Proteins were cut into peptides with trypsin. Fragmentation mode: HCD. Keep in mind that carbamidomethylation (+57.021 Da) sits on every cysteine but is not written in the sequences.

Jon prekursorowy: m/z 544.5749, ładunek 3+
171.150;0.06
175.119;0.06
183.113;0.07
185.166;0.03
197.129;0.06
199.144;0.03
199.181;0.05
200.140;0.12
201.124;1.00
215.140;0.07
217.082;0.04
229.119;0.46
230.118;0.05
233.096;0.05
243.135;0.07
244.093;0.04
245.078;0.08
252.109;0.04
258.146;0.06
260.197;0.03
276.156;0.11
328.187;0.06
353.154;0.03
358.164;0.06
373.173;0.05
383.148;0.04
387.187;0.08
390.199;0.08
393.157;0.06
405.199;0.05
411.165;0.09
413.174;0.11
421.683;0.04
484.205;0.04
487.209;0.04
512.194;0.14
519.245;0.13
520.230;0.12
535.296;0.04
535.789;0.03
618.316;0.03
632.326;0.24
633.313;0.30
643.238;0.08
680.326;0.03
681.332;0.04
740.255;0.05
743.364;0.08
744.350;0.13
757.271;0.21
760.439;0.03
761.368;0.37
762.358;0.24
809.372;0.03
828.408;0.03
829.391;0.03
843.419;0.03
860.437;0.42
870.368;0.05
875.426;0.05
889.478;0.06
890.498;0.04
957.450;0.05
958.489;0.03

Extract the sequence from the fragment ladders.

The neutral mass of the precursor (m/z 544.5749, 3+) is 1630.703 Da.

y series read C-terminus first; origin at water plus a proton (19.018):
y2 276.156: +257.138 = a gap that fits E + K, or R + T (order open)
y3 405.199: +129.043 = E
y4 520.230: +115.031 = D
y5 633.313: +113.083 = L/I
y6 762.358: +129.045 = E
y7 875.426: +113.068 = L/I
Taking the last y ion from MH+ leaves 756.28 = a stretch of undetermined residues

b series | from N-terminus | start H+ (1.007):
b? 383.148: +382.141 = a stretch of undetermined residues
b? 512.194: +129.046 = E
b? 643.238: +131.044 = M
b? 757.271: +114.033 = N
b? 870.368: +113.097 = L/I

Combined: {382.141}EMNLELDE{257.138}. These steps give only the mass of each gap. Leu and Ile weigh the same, so both are written L.

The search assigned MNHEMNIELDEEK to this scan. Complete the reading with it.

382.141 = MNH (calculated 382.142)
257.138 = EK (calculated 257.138)
Its calculated mass is 1630.697 Da, and the precursor gives 1630.703.

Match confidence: secure
Labelled peaks: 258.146 -> y(2)-H2O, 276.156 -> y(2), 358.164 -> int. ELD, 373.173 -> y(6)-NH3^2, 383.148 -> b(3), 387.187 -> y(3)-H2O, 405.199 -> y(3), 487.209 -> int. ELDE, 512.194 -> b(4), 520.230 -> y(4), 633.313 -> y(5), 643.238 -> b(5), 740.255 -> b(6)-NH3, 744.350 -> y(6)-H2O, 757.271 -> b(6), 762.358 -> y(6), 870.368 -> b(7), 875.426 -> y(7)